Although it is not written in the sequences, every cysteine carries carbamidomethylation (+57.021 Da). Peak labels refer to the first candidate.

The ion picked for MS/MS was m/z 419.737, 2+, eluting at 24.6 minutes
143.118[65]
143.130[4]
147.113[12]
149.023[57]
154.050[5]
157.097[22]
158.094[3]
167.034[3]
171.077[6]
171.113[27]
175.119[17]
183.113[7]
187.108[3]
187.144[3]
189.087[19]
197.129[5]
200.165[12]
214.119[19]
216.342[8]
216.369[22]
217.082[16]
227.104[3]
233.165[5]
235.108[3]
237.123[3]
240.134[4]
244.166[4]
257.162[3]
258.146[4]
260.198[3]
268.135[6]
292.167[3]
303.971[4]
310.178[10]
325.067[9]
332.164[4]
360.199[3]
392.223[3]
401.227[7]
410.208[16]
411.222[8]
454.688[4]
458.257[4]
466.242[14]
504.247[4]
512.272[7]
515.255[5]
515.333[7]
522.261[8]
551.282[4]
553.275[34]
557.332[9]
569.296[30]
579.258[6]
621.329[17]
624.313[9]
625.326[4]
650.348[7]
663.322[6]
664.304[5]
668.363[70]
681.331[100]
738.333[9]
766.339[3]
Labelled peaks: y1+ at 147.113 | y2+ at 310.178 | y3+ at 411.222 | y4+ at 512.272 | y5+ at 569.296 | y6+ at 668.363 | b2+ at 171.113 | y2-H2O+ at 292.167 | y5-H2O+ at 551.282 | y6-H2O+ at 650.348 | a2+ at 143.118 | int VGT-H2O at 240.134 | int VGT at 258.146
Peptide call: AVVGTTYK
Probability correct: 99%
PTMs: none | Elemental formula: C38H63N9O12 | Calculated monoisotopic mass: 837.4596 Da | Cleavages seen: 6 of 7 | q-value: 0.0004 | Protein's organism: Bos taurus | Neutral mass: 837.459 Da | Stretches of unproven order: A1-V2
Looks chimeric with: GVGASGSFR (2+, m/z 419.21): b2+ at 157.097 | y1+ at 175.119 | b3+ at 214.119 | y4+ at 466.242 | y5+ at 553.275 | y6+ at 624.313 | y7+ at 681.331

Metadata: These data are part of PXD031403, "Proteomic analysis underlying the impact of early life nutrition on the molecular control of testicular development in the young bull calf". The analysed material came from Bos taurus. Conditions of this sample: material: testes parenchyma. Peptides were produced with trypsin as the protease. MS2 spectra: HCD, acquired on Q Exactive.